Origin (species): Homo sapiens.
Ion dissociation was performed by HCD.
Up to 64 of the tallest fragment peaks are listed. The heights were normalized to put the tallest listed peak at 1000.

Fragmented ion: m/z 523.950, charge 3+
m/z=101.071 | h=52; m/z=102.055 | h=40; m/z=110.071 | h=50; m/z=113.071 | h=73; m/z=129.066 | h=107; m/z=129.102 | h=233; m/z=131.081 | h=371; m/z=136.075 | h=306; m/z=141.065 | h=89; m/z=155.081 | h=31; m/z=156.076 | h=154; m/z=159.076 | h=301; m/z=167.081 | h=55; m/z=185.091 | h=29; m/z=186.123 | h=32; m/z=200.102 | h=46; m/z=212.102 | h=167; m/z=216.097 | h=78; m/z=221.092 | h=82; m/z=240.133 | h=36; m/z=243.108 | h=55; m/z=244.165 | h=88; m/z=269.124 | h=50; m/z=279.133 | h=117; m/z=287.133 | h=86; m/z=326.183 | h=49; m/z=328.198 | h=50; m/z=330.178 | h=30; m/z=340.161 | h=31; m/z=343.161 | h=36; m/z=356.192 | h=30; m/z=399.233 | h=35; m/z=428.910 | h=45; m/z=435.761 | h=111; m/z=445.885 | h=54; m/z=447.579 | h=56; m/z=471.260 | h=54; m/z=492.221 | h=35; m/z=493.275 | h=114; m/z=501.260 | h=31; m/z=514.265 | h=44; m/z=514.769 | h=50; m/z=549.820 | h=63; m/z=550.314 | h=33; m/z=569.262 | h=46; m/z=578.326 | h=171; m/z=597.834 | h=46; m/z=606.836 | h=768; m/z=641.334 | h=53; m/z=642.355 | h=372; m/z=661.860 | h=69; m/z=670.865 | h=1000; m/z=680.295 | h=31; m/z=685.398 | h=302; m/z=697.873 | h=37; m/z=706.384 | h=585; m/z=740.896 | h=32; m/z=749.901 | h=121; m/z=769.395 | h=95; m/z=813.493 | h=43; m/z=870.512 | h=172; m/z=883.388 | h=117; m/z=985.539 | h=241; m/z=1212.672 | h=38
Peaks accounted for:
m/z 244.165: y(2)+ +PK
m/z 685.398: y(6)+
m/z 813.493: y(7)+ +K
m/z 870.512: y(8)+ +G
m/z 435.761: y(8)++
m/z 985.539: y(9)+ +D
m/z 493.275: y(9)++
m/z 549.820: y(10)++ +I
m/z 578.326: y(11)++ +G
m/z 1212.672: y(12)+ +G
m/z 606.836: y(12)++
m/z 642.355: y(13)++ +A
m/z 670.865: y(14)++ +G
m/z 447.579: y(14)+++
m/z 706.384: y(15)++ +A
m/z 471.260: y(15)+++
m/z 749.901: y(16)++ +S
m/z 159.076: b(2)+ +AS
m/z 287.133: b(4)+ +AG
m/z 129.102: y(1)-H2O+
m/z 597.834: y(12)-H2O++
m/z 661.860: y(14)-H2O++
m/z 697.873: y(15)-NH3++
m/z 740.896: y(16)-H2O++
m/z 141.065: b(2)-H2O+
m/z 212.102: b(3)-H2O+
m/z 269.124: b(4)-H2O+
m/z 340.161: b(5)-H2O+
m/z 131.081: a(2)+
m/z 101.071: internal AG-CO
m/z 129.066: internal AG
m/z 167.081: internal SP-H2O
m/z 185.091: internal SP
m/z 186.123: internal GK
m/z 200.102: internal AGA
m/z 216.097: internal SAG
m/z 243.108: internal GAGG
m/z 343.161: internal GGID
Potential peptides:
- ASAGAGGIDGKPRTSPK [0.99]
Mods: none
Molecular formula: C65H112N22O23
Share of listed intensity explained: 79%
Bond coverage: 12 of 16
Protein match: Mitochondrial 2-oxoglutarate/malate carrier protein (SLC25A11, Q02978)
Species: Homo sapiens
Measured neutral mass: 1568.828 Da